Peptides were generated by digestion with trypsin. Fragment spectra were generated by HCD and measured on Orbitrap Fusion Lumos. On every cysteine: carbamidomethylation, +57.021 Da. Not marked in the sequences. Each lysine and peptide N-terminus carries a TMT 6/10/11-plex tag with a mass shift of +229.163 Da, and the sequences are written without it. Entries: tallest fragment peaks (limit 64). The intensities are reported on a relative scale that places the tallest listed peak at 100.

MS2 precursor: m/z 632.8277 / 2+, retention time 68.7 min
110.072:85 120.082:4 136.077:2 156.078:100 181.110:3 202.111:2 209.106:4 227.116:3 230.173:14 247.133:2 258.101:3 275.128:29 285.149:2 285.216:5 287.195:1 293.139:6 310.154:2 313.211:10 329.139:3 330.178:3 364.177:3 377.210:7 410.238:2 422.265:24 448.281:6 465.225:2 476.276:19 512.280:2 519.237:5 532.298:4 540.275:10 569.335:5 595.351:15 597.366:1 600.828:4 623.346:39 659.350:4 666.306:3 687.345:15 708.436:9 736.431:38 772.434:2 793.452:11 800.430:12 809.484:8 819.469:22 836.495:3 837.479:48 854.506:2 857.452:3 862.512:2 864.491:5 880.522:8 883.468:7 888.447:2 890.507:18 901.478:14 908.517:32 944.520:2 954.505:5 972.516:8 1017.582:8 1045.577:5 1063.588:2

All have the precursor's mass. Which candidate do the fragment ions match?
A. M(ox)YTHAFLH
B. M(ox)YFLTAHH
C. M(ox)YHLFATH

Candidate B: M(ox)YFLTAHH. Matched b and y ion counts: 4 for A, 11 for B and 4 for C.

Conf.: 99%
Explained peaks: y1 at 156.078, Imm-H at 110.072, b5-CH4SO at 837.479, b3-CH4SO at 623.346, b4-CH4SO at 736.431, b6-CH4SO at 908.517, y2-H2O at 275.128, b2-CH4SO at 476.276, b3 at 687.345, b5 at 901.478, tag ion at 230.173, b4 at 800.430, b2 at 540.275, b6 at 972.516, b1 at 377.210, b5-H2O at 883.468, y2 at 293.139, b7-CH4SO at 1045.577, b6-H2O at 954.505, precursor-CH4SO 2+ at 600.828, a3 at 659.350, Imm-F at 120.082, y3 at 364.177, a2 at 512.280, a4 at 772.434, internal TAH at 310.154, a6 at 944.520, y4 at 465.225, Imm-Y at 136.077, y7 at 888.447